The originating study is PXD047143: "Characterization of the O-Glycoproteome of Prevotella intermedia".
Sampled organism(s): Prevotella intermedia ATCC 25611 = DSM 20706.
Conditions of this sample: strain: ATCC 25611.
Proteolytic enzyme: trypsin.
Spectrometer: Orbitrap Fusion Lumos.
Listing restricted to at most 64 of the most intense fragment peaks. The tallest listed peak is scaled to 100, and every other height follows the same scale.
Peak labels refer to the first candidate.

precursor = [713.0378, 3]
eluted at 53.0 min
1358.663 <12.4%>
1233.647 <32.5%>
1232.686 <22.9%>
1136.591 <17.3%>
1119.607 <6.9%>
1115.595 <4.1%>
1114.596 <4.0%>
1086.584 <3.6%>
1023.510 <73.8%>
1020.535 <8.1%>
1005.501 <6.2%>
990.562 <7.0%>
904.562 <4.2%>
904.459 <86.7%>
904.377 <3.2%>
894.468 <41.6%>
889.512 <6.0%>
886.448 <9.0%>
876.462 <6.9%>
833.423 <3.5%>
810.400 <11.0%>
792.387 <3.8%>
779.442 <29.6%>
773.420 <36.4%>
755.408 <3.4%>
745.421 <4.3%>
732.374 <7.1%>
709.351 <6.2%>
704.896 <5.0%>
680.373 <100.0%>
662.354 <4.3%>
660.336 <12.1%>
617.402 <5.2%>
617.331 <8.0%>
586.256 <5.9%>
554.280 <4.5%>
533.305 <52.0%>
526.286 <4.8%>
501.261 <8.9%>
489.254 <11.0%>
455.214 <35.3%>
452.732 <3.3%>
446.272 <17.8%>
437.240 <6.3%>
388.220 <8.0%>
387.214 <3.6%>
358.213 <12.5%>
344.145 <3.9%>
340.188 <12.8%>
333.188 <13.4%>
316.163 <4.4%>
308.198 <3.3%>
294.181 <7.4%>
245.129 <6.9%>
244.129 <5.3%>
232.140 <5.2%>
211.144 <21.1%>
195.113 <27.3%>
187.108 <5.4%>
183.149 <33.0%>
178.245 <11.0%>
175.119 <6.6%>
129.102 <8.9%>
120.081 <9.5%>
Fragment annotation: 175.119 (y1), 232.140 (y2), 333.188 (y3), 446.272 (y4), 533.305 (y5), 680.373 (y6), 779.442 (y7), 894.468 (y8), 1023.510 (y9), 1136.591 (y10), 1233.647 (y11), 617.331 (y11(2+)), 660.336 (b6), 773.420 (b7), 387.214 (b7(2+)), 904.459 (b8), 452.732 (b8(2+)), 501.261 (b9(2+)), 1114.596 (b10), 1358.663 (b12), 316.163 (y3-NH3), 876.462 (y8-H2O), 1005.501 (y9-H2O), 755.408 (b7-H2O), 886.448 (b8-H2O), 745.421 (a7), 183.149 (internal PI-CO), 211.144 (internal PI), 244.129 (internal DK), 245.129 (internal PF), 340.188 (internal PIE), 344.145 (internal EDV), 358.213 (internal PFL), 455.214 (internal PIED), 489.254 (internal PFLM), 554.280 (internal PIEDV), 120.081 (imm(F)), 1115.595 (b10 13C)
Interpretation: ATDKPFLMPIEDVFSITGR
Match confidence: secure, 99%
Not ruled out: nothing close
PTMs: none
Formula: C97H153N23O29S
Calculated mass: 2136.0925 Da
Mass error: -0.4 ppm
Share of listed intensity explained: 79%
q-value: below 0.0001
Protein's organism: Prevotella intermedia
Order not shown by the fragments: A1-F6